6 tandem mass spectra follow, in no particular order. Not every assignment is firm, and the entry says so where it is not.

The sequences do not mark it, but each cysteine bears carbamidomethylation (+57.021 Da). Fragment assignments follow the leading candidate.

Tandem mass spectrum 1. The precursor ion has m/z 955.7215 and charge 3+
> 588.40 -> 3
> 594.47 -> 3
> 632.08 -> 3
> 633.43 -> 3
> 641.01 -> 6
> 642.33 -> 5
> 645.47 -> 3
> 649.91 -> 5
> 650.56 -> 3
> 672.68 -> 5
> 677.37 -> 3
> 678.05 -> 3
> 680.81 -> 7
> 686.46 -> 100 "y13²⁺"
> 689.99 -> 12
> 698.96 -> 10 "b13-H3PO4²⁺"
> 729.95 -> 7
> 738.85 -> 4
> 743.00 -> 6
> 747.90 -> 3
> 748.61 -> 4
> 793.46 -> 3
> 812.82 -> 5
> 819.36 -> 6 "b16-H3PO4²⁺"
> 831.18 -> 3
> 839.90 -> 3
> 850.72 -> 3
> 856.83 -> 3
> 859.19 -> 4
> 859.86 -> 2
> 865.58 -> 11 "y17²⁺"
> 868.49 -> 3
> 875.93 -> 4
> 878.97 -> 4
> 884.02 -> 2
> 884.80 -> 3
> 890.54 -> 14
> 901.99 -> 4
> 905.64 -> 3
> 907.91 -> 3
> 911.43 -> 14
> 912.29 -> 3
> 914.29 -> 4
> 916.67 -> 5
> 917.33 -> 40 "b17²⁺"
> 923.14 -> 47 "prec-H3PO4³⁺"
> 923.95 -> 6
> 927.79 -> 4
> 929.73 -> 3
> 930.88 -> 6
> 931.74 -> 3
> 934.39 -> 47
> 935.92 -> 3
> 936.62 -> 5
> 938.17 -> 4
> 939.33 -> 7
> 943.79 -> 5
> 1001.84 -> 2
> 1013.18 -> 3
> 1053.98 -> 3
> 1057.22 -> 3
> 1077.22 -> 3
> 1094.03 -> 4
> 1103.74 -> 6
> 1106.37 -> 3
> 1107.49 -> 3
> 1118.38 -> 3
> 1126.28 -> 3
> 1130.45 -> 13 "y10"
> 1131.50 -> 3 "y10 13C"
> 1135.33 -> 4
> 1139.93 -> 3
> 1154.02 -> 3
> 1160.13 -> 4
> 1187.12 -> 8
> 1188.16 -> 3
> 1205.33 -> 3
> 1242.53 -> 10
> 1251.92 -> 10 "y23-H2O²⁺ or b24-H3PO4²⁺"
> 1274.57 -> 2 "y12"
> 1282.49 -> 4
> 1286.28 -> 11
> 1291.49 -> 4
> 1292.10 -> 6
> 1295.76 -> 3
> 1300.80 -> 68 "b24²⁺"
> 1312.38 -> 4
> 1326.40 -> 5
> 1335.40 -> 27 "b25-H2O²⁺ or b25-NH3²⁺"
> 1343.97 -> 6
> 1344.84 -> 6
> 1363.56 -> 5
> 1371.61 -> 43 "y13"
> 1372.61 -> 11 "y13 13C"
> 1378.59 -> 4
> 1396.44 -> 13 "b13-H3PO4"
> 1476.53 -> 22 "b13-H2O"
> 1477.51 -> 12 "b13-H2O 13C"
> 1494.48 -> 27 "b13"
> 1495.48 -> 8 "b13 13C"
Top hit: SRTLS[+79.9663]QS[+79.9663]SESGTLPSGPPGHTM[+15.9949]EVSC, outside chance, 20% / S[+79.9663]RTLSQS[+79.9663]SESGTLPSGPPGHTM[+15.9949]EVSC, outside chance, 15% / S[+79.9663]RTLS[+79.9663]QSSESGTLPSGPPGHTM[+15.9949]EVSC, outside chance, 15% / SRT[+79.9663]LSQS[+79.9663]SESGTLPSGPPGHTM[+15.9949]EVSC, outside chance, 10% / something else, uncertain, 40%
Positional isomers that this scan does not fully resolve.

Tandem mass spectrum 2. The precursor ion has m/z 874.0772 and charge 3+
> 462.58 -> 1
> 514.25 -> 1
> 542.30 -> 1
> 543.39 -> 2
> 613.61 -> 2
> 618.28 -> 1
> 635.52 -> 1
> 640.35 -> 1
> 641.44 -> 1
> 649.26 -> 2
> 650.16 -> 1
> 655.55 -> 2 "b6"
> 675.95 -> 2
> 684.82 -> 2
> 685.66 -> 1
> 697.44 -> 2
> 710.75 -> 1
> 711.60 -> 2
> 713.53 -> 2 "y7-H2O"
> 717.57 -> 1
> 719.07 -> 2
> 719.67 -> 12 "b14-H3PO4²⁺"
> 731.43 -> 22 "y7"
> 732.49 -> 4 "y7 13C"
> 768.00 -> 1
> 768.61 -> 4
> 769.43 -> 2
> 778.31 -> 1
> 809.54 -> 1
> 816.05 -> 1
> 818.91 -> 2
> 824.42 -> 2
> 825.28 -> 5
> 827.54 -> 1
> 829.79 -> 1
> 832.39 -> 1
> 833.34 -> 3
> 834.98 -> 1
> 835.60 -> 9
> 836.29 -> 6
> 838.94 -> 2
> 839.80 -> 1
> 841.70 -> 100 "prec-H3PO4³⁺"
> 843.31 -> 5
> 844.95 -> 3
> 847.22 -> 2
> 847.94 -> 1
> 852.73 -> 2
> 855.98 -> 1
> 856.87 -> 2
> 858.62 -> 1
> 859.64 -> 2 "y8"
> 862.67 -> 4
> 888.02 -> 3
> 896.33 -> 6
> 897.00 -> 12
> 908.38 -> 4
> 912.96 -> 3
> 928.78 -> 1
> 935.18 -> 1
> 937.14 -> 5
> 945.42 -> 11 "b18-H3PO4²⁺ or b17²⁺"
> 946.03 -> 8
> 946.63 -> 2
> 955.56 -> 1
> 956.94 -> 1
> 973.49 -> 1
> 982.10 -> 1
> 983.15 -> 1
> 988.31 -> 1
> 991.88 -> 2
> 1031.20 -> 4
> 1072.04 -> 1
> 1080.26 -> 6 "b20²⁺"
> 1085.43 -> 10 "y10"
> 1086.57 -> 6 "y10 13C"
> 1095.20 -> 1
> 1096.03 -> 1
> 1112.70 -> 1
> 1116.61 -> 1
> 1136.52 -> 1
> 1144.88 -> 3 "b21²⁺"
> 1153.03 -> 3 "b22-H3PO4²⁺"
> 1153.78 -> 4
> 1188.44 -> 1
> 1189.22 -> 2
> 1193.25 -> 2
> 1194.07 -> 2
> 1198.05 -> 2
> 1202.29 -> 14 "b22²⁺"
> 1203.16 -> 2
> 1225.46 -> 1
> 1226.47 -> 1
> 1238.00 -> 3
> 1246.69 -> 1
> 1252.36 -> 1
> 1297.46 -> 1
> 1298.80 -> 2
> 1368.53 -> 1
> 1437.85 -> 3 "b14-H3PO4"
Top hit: KKEGVILTNENAAS[+79.9663]PEQPGDEDAK, secure, 99%
PTMs: phosphorylation on S14

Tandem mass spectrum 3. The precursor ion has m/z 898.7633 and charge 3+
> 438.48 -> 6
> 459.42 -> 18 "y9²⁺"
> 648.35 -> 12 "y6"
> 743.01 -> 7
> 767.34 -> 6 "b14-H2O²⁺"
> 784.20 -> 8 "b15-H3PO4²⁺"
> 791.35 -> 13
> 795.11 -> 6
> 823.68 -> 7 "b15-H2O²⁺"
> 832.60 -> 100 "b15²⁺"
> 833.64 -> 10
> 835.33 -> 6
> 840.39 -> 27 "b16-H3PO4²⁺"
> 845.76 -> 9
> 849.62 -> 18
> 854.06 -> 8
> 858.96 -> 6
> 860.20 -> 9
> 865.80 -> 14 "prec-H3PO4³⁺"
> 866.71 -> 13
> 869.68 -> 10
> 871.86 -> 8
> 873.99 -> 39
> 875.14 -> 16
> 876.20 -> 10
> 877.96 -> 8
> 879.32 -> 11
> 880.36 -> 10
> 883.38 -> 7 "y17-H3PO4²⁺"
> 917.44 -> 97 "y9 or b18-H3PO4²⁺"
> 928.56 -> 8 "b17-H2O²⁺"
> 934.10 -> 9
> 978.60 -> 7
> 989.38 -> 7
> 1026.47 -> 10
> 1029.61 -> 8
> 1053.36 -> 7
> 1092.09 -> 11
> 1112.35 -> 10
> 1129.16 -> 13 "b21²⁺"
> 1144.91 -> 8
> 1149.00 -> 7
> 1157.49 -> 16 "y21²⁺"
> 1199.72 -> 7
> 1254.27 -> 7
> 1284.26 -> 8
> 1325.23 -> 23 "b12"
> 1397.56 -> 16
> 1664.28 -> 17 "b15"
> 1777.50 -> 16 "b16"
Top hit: GIPLPT[+79.9663]GDTS[+79.9663]PEPELLPGDPLPPPK, uncertain, 50% / GIPLPTGDT[+79.9663]S[+79.9663]PEPELLPGDPLPPPK, outside chance, 30% / GIPLPT[+79.9663]GDT[+79.9663]SPEPELLPGDPLPPPK, outside chance, 5%
Positional isomers that this scan does not fully resolve.

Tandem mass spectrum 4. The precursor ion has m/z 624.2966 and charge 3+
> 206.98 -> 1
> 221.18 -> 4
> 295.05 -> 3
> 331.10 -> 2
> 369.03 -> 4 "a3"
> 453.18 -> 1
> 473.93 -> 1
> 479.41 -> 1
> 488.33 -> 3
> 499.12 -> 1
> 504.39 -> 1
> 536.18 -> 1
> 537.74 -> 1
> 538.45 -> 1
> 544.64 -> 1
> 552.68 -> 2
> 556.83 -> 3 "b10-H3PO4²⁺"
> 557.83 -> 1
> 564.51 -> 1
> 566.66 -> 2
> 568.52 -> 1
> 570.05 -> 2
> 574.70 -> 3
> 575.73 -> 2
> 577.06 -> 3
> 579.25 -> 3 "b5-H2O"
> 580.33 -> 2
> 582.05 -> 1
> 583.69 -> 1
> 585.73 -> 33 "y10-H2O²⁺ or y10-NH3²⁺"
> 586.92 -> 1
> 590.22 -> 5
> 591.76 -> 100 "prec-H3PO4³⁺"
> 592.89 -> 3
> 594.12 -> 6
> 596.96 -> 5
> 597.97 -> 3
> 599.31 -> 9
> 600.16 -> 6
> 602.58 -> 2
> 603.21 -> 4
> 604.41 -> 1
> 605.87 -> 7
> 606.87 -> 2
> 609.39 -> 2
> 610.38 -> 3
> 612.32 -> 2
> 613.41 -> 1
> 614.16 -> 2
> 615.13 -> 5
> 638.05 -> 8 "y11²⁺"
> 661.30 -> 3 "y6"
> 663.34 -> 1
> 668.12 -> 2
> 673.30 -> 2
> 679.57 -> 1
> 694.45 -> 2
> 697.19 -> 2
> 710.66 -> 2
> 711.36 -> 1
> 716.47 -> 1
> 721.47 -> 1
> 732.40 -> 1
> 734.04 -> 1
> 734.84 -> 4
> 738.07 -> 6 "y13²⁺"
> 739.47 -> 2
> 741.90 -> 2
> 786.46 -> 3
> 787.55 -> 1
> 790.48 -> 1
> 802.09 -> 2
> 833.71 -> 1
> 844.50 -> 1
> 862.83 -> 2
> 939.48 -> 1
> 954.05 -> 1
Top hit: S[+79.9663]TQSLSLQREPLGSCK, favoured, 65% / ST[+79.9663]QSLSLQREPLGSCK, outside chance, 35%
Positional isomers that this scan does not fully resolve.

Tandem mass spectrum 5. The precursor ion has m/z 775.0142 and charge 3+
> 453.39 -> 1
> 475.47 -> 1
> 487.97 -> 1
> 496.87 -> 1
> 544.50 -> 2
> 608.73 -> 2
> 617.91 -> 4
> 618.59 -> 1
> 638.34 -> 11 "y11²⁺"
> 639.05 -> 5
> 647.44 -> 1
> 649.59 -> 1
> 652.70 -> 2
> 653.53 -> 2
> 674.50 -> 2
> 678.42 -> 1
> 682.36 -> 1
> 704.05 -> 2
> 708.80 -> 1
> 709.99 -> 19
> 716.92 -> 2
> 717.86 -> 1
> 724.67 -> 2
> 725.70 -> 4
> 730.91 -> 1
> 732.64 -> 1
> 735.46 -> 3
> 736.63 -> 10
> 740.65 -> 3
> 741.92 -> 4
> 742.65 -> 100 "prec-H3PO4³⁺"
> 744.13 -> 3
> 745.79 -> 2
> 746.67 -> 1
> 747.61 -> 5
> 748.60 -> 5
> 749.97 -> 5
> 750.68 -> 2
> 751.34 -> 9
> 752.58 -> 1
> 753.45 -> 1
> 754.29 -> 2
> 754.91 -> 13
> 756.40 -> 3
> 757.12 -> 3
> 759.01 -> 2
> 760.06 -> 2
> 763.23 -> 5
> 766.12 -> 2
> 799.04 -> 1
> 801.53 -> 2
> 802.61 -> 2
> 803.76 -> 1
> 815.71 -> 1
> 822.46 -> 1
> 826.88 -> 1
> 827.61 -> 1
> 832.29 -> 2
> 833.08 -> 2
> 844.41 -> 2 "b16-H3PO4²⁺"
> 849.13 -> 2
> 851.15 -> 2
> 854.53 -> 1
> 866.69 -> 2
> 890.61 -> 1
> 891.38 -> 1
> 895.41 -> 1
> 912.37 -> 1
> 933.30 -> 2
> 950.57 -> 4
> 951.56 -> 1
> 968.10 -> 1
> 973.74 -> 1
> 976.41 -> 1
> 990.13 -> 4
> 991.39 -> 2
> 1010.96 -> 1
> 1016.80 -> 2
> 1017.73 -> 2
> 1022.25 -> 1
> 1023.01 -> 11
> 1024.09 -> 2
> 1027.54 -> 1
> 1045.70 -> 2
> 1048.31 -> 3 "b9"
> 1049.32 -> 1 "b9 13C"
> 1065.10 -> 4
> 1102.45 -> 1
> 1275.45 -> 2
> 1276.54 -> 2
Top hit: RLS[+79.9663]SAS[+79.9663]TGKPPLSVEDDFEK, outside chance, 20% / RLS[+79.9663]SAST[+79.9663]GKPPLSVEDDFEK, outside chance, 15% / RLSS[+79.9663]AST[+79.9663]GKPPLSVEDDFEK, outside chance, 15% / RLSS[+79.9663]AS[+79.9663]TGKPPLSVEDDFEK, outside chance, 15% / something else, outside chance, 35%
Positional isomers that this scan does not fully resolve.

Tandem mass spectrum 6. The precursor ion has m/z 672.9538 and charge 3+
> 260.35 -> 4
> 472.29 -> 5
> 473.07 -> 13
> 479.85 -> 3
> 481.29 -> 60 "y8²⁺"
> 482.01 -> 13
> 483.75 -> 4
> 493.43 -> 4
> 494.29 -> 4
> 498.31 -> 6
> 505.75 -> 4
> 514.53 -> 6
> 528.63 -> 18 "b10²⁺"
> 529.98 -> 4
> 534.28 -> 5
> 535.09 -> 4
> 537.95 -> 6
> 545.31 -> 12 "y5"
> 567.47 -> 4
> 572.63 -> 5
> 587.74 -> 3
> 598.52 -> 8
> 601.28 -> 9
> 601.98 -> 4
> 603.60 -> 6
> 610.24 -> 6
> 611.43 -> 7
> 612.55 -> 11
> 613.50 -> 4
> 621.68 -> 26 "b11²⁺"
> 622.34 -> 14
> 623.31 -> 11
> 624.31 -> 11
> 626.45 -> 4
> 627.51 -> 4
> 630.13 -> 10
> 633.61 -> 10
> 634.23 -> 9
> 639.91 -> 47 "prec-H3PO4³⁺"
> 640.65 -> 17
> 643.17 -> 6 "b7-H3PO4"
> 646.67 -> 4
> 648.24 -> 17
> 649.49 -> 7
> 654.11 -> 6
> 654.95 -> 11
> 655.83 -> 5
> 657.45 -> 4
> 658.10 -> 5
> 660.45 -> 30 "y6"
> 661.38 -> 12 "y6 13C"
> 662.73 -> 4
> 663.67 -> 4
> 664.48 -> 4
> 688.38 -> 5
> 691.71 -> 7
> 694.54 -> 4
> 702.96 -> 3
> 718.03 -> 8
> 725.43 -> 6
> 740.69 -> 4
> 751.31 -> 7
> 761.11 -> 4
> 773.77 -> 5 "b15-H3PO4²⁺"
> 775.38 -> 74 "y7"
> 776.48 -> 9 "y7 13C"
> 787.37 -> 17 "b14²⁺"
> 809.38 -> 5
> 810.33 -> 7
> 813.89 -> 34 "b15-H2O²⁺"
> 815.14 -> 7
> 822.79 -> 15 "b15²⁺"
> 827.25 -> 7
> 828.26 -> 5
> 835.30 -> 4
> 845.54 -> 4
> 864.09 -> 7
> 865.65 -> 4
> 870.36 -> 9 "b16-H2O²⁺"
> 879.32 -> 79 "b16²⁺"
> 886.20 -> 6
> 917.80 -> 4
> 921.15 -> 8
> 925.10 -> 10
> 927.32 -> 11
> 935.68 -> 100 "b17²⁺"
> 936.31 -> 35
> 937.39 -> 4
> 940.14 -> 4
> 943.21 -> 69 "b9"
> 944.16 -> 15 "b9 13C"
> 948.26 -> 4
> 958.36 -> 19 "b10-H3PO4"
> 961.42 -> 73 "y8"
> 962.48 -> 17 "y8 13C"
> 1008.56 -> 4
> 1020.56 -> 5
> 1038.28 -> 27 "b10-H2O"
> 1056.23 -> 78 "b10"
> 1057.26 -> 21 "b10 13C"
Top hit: GTGQS[+79.9663]DDSDIWDDTALIK, favoured, 65% / GT[+79.9663]GQSDDSDIWDDTALIK, outside chance, 30%
Positional isomers that this scan does not fully resolve.

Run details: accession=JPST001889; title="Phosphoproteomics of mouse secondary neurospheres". The origin of the sample is Mus musculus. Proteins extracted from secondary neurospheres, digested, phosphopeptides enriched by HAMMOC (hydroxy acid-modified metal oxide chromatography), label-free nanoLC-MS/MS on LTQ Orbitrap, Mascot search, phosphopeptide peak areas clustered. Proteins were proteolysed with trypsin. Spectrometer: LTQ Orbitrap. Fragments were measured at unit resolution, so match them within 0.5 m/z.